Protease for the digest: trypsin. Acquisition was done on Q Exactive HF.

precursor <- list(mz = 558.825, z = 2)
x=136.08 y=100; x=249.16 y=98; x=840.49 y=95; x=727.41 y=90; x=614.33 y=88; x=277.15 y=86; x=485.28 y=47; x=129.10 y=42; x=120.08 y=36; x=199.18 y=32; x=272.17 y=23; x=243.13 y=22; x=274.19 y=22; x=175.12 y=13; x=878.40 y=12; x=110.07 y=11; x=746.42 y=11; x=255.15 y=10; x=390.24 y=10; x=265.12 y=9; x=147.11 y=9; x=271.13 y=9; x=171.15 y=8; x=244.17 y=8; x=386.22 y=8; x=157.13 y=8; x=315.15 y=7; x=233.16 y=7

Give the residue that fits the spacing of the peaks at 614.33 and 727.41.
They sit 113.08 apart, and that matches leucine or isoleucine (L/I) (residue mass 113.08).

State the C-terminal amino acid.
Arginine, written R.

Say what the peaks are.
- imm. Y, 136.08
- y1, 175.12
- internal IE, 243.13
- a2, 249.16
- y2-NH3, 255.15
- y2, 272.17
- b2, 277.15
- y3, 386.22
- b3, 390.24
- y4, 485.28
- y5, 614.33
- y6, 727.41
- y7, 840.49

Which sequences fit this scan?
LYLIEVNPR
How sure: 99%

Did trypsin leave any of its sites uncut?
Missed sites: 0.

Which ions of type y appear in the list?
y1, y2, y3, y4, y5, y6 and y7.

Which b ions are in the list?
b2 and b3.

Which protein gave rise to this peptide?
Carbamoyl phosphate synthase large chain (carB, B9L7I5, Nautilia profundicola), residues 830 to 838.